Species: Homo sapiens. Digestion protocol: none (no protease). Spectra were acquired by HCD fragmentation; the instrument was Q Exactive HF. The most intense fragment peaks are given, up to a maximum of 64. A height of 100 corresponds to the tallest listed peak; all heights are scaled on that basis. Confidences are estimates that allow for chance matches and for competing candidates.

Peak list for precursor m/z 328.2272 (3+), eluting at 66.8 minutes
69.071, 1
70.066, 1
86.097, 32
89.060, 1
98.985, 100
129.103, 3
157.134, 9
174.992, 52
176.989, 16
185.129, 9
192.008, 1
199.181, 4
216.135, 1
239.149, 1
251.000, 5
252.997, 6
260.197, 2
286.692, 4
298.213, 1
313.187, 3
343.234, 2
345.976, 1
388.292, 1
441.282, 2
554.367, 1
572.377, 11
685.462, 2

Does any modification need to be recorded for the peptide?
No, there is none to report.

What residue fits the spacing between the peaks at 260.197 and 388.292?
The gap amounts to 128.095; the matching residue is lysine (K) at residue mass 128.095.

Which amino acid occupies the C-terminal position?
It is leucine or isoleucine (L/I).

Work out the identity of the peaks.
260.20 -> y2 +KL; 388.29 -> y3 +K; 572.38 -> y5 +PS; 286.69 -> y5++; 685.46 -> y6 +I; 343.23 -> y6++; 185.13 -> b2 +IA; 298.21 -> b3 +I; 554.37 -> y5-H2O; 157.13 -> a2; 313.19 -> int. PSK; 441.28 -> int. PSKK; 70.07 -> Imm-P; 86.10 -> Imm-L/I

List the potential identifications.
* IAIIPSKKL (confidence 98%)